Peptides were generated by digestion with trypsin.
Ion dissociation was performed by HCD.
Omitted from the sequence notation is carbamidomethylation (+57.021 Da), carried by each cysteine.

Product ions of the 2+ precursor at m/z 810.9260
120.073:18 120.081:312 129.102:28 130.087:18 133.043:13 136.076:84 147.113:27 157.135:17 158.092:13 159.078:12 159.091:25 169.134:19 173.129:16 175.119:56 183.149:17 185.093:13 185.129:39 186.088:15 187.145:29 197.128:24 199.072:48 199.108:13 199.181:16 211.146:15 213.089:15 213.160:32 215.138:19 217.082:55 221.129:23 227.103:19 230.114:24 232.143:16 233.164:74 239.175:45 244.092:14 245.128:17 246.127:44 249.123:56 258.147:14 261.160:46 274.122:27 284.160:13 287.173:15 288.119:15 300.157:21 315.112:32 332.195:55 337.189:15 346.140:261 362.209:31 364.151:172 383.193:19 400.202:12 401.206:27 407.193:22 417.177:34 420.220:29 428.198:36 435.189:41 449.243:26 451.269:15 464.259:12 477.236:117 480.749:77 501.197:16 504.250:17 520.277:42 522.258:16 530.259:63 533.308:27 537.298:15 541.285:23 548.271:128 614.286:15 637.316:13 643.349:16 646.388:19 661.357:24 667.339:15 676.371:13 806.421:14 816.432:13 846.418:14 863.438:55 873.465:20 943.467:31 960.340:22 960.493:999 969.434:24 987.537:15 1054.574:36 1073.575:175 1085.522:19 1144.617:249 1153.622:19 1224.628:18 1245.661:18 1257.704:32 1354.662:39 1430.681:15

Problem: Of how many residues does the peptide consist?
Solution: A total of 15 residues.

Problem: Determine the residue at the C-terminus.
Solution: R, arginine.

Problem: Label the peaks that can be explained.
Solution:
  175.119 y1
  232.143 y2
  420.220 y4
  533.308 y5
  646.388 y6
  806.421 y7
  863.438 y8
  960.493 y9
  480.749 y9++
  1073.575 y10
  537.298 y10++
  1144.617 y11
  1257.704 y12
  217.082 b2
  364.151 b3
  477.236 b4
  548.271 b5
  661.357 b6
  158.092 y1-NH3
  846.418 y8-NH3
  943.467 y9-NH3
  199.072 b2-H2O
  346.140 b3-H2O
  530.259 b5-H2O
  643.349 b6-H2O
  449.243 a4
  520.277 a5
  157.135 internal IA-CO
  159.078 internal TG
  183.149 internal LP-CO
  185.129 internal IA
  211.146 internal LP
  221.129 internal TF-CO
  233.164 internal FI-CO
  246.127 internal CL-CO
  249.123 internal TF
  261.160 internal FI
  274.122 internal CL
  315.112 internal PGC
  332.195 internal FIA
  362.209 internal TFI
  428.198 internal LPGC
  541.285 internal PGCLL
  120.081 F immonium
  133.043 C(cam) immonium

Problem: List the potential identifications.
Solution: DTFIALPGCLLSTGR [firm, 99%]